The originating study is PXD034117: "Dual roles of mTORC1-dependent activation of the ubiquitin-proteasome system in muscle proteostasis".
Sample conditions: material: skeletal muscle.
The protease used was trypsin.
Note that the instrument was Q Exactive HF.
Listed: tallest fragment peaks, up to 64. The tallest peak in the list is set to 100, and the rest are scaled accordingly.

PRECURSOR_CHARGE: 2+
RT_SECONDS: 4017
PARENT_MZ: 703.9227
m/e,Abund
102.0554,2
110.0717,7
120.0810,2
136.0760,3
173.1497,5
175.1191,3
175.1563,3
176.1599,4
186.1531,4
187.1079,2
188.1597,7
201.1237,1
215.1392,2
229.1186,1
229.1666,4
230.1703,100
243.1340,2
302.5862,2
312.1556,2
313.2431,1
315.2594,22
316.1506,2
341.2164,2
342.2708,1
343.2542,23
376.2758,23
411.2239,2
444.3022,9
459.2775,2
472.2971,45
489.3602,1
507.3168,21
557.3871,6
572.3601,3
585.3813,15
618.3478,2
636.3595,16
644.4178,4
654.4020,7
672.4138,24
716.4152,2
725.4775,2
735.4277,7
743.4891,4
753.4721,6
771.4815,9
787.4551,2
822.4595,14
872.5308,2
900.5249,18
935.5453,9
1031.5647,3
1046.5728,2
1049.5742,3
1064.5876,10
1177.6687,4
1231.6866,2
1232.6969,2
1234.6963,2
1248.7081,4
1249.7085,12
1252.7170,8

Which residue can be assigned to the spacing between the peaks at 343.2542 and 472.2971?
It works out to 129.0429, which fits glutamate (E) (residue mass 129.0426).

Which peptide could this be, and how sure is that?
[+229.1629]-IELSVEMK[+229.1629]
Est. probability: 0.99
Not ruled out: none close

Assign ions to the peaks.
imm. E	102.06
internal SV	187.11
internal LS	201.12
internal EL-28	215.14
internal VE	229.12
cleaved tag	230.17
internal EL	243.13
a1	315.26
internal SVE	316.15
b1	343.25
y1	376.28
a2	444.30
b2	472.30
y2	507.32
a3	557.39
b3	585.38
y3-18	618.35
y3	636.36
a4	644.42
b4-18	654.40
b4	672.41
y4	735.43
a5	743.49
b5-18	753.47
b5	771.48
y5	822.46
a6	872.53
b6	900.52
y6	935.55
b7	1031.56
y7-18	1046.57
y7	1064.59

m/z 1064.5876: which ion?
The ion y7 accounts for m/z 1064.5876: the last 7 residues (ELSVEMK), charge 1+.

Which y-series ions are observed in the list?
y1, y2, y3, y4, y5, y6 and y7.